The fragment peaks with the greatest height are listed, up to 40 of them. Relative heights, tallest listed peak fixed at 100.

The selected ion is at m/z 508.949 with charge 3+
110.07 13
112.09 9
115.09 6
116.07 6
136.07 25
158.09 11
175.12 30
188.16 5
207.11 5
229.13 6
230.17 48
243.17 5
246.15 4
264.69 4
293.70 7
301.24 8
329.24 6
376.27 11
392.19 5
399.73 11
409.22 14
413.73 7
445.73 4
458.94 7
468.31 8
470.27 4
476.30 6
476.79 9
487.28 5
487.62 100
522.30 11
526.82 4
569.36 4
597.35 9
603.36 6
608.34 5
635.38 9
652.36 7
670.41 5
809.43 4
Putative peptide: [+229.1629]-VREM[+15.9949]ELIYAR
Confidence in the match: very high
Other contenders: none in contention
Backbone bonds with an ion: 7 of 9
From protein: Major vault protein (Mvp, Q62667)
Residues: 765-774
Measured neutral mass: 1523.825 Da
Matched peaks:
y1	175.12
y2	246.15
y3	409.22
y4	522.30
y5	635.38
b1	329.24
b2++	243.17
b5++	445.73
y1-NH3	158.09
y2-NH3	229.13
y3-NH3	392.19
b2-NH3	468.31
b3-NH3	597.35
a1	301.24
precursor-CH4SO+++	487.62
immonium R-NH3	112.09
immonium Y	136.07
tag ion	230.17

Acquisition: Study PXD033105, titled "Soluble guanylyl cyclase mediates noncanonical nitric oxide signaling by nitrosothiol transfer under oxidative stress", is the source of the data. The study covers Mus musculus and Rattus norvegicus. Proteolysis: trypsin. The spectra were recorded on Q Exactive HF.